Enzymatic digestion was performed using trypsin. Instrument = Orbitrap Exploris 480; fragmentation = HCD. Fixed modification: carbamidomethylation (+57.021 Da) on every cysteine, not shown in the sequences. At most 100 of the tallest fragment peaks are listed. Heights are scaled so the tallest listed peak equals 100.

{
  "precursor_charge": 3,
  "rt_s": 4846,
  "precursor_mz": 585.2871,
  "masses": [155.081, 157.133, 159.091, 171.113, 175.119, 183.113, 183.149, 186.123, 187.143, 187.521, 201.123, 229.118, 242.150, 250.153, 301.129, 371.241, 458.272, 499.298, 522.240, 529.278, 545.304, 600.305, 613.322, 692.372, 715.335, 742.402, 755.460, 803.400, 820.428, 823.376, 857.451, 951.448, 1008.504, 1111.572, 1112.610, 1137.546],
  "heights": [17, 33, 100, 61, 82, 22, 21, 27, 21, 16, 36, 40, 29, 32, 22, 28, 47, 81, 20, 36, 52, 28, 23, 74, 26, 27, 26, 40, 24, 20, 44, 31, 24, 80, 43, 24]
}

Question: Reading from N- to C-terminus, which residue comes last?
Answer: Arginine, written R.

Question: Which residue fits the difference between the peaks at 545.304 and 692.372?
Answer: The two peaks differ by 147.068; this matches phenylalanine (F), residue mass 147.068.

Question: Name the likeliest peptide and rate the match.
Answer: LGFYHQGMQFSSPVR (confidence 0.99)

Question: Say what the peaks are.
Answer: 171.113 is b2; 175.119 is y1; 186.123 is y3^2; 371.241 is y3; 458.272 is y4; 545.304 is y5; 692.372 is y6; 803.400 is y7-17; 820.428 is y7; 1008.504 is y9